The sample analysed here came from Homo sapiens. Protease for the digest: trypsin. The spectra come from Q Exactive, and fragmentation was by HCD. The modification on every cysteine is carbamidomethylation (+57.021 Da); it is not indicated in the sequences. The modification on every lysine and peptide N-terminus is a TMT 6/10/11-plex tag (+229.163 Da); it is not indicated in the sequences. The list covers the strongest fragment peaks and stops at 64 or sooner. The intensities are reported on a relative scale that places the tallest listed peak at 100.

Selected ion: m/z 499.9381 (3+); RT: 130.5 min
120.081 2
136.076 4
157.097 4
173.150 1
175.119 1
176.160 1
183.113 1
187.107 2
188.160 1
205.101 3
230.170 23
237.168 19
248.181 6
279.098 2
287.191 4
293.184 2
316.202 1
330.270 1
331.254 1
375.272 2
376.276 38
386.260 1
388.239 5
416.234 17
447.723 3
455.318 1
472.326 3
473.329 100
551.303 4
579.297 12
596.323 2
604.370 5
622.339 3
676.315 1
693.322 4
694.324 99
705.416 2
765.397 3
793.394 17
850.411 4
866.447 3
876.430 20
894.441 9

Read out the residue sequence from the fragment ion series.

The precursor has m/z 499.9381 and charge 3+, which gives a neutral mass of 1496.792 Da.

Starting from water plus a proton (19.018), the y series reads from the C-terminus:
y1 376.276: +357.258 = K(+229.16)
y2 473.329: +97.053 = P
y3 604.370: +131.041 = M
y4 705.416: +101.046 = T
What is left from the last y ion to MH+: 792.38 = a stretch of undetermined residues

Start at 1.007 (a proton) and follow the b series from the N-terminus:
b1 287.191: +286.184 = G with the terminal +229.16
b2 416.234: +129.043 = E
b3 579.297: +163.063 = Y
b4 694.324: +115.027 = D
b5 793.394: +99.070 = V
b6 894.441: +101.047 = T
Step from the last b ion to MH+ less water: 585.35 = a stretch of undetermined residues

The peptide comes out as GEYDVTMPK, calculated mass 1496.795 Da.

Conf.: 99%
Fragment ions:
ion	m/z
imm Y	136.076
tag ion	230.170
y2^2	237.168
YD internal	279.098
b1	287.191
y1	376.276
a2	388.239
b2	416.234
y2-H2O	455.318
y2	473.329
a3	551.303
b3	579.297
y3	604.370
b4-H2O	676.315
b4	694.324
y4	705.416
a5	765.397
b5	793.394
a6	866.447
b6-H2O	876.430
b6	894.441